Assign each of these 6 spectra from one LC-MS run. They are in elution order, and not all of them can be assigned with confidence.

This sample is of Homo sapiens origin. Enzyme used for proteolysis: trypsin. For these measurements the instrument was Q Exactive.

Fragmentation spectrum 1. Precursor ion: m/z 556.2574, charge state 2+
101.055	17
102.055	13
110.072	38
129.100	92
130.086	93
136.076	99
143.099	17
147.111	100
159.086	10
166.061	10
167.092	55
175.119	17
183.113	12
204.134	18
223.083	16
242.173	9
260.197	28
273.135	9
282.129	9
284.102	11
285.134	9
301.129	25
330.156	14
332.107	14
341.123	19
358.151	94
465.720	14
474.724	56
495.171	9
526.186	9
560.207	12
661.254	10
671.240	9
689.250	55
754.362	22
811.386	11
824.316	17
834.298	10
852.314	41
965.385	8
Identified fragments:
y1: 147.11
y2: 260.20
y6: 754.36
y7²⁺: 474.72
b2: 358.15
b4: 560.21
b5: 689.25
b6: 852.31
y1-H2O: 129.10
y1-NH3: 130.09
y7-H2O²⁺: 465.72
b5-H2O: 671.24
b6-H2O: 834.30
a2: 330.16
a5: 661.25
a6: 824.32
int(SDE): 332.11
int(SDEY): 495.17
int(H(+57.02)SDE): 526.19
immonium E: 102.06
immonium H: 110.07
immonium Y: 136.08
Shortlist:
1) YH(+57.02)SDEYIK 75%

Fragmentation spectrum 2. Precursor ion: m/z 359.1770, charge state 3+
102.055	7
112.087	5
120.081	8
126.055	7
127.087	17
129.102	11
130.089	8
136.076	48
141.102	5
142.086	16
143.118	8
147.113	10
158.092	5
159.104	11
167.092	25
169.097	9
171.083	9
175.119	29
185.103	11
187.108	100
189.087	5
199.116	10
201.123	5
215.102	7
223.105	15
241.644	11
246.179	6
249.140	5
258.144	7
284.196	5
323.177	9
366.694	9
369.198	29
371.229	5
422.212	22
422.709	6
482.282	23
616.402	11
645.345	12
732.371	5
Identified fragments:
y1: 175.12
y2: 369.20
y2²⁺: 185.10
y3: 482.28
y3²⁺: 241.64
y4: 645.35
y4²⁺: 323.18
y5: 732.37
y5²⁺: 366.69
b2: 215.10
y1-NH3: 158.09
y6-H2O²⁺: 422.21
a2: 187.11
immonium E: 102.06
immonium R-NH3: 112.09
immonium Y: 136.08
Shortlist:
1) DVESYIH(+57.02)R 90%
Theoretical neutral mass: 1074.5094 Da

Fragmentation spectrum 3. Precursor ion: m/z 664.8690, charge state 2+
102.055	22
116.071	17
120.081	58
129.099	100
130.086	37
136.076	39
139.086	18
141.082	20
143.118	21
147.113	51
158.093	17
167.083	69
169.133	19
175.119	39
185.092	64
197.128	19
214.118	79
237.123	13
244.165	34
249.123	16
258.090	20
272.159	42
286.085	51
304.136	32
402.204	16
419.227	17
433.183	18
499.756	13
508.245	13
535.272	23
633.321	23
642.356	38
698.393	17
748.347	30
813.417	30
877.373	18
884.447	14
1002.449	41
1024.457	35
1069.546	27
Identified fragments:
y1: 147.11
b6: 698.39
b7: 813.42
b8: 884.45
b9²⁺: 499.76
b10: 1069.55
b10²⁺: 535.27
y1-NH3: 130.09
immonium Y: 136.08
Shortlist:
1) RPYAPIN(+0.98)ANAIK 95%
Theoretical neutral mass: 1327.7248 Da
Source protein: Metastasis-associated protein MTA2 (MTA2, O94776)

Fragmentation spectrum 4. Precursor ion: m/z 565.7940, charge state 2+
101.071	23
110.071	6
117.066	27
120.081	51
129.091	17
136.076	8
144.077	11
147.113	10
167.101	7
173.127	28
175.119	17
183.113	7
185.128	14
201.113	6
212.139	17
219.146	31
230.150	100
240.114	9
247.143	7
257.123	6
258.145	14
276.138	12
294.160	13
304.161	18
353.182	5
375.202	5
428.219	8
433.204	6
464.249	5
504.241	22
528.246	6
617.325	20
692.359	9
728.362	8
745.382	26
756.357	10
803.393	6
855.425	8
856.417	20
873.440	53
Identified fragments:
y1: 175.12
y2: 304.16
y3: 433.20
y4: 504.24
y5: 617.33
y6: 745.38
y7: 873.44
b2: 258.15
y6-NH3: 728.36
y7-H2O: 855.43
y7-NH3: 856.42
y7-H2O²⁺: 428.22
a1: 117.07
a2: 230.15
int(LA): 185.13
int(QQ): 257.12
immonium Q: 101.07
Shortlist:
1) (+57.02)-SLQQLAEER 55%

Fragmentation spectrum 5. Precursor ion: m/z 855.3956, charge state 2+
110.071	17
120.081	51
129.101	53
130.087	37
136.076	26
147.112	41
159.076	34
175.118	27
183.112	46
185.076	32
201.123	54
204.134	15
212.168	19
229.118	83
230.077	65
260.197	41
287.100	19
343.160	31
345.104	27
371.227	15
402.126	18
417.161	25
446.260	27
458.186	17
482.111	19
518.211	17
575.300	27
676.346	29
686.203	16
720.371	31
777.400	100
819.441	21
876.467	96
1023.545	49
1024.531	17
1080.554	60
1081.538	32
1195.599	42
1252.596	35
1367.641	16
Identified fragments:
y1: 147.11
y2: 260.20
y3: 446.26
y4: 575.30
y5: 676.35
y6: 777.40
y7: 876.47
y8: 1023.55
y9: 1080.55
y10: 1195.60
y11: 1252.60
y12: 1367.64
b2: 229.12
b3: 343.16
b4: 458.19
y1-H2O: 129.10
y1-NH3: 130.09
a2: 201.12
int(DN): 230.08
int(NDG): 287.10
int(DND): 345.10
int(DNDG): 402.13
int(TEE(+57.02)): 417.16
int(TTEE(+57.02)): 518.21
immonium F: 120.08
Shortlist:
1) IDNDGDGFVTTEE(+57.02)LK 60%
2) IDNDGDGFVTTE(+57.02)ELK 15%

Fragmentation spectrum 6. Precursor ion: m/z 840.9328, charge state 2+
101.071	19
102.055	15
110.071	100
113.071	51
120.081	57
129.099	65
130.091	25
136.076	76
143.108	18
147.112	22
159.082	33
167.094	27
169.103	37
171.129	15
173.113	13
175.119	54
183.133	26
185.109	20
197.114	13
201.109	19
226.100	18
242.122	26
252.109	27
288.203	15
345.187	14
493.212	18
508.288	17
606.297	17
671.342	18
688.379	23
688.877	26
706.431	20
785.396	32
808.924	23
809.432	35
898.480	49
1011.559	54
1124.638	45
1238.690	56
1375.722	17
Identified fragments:
y1: 175.12
y4: 508.29
y5: 671.34
y6: 785.40
y7: 898.48
y8: 1011.56
y9: 1124.64
y10: 1238.69
y11²⁺: 688.38
b4-CH4SO: 493.21
b5-CH4SO: 606.30
int(HN): 252.11
immonium H: 110.07
immonium Y: 136.08
y11²⁺ 13C: 688.88
Shortlist:
1) (+57.02)-M(+15.99)THNLLLNYGLYR 50%
2) M(+15.99)TH(+57.02)NLLLNYGLYR 15%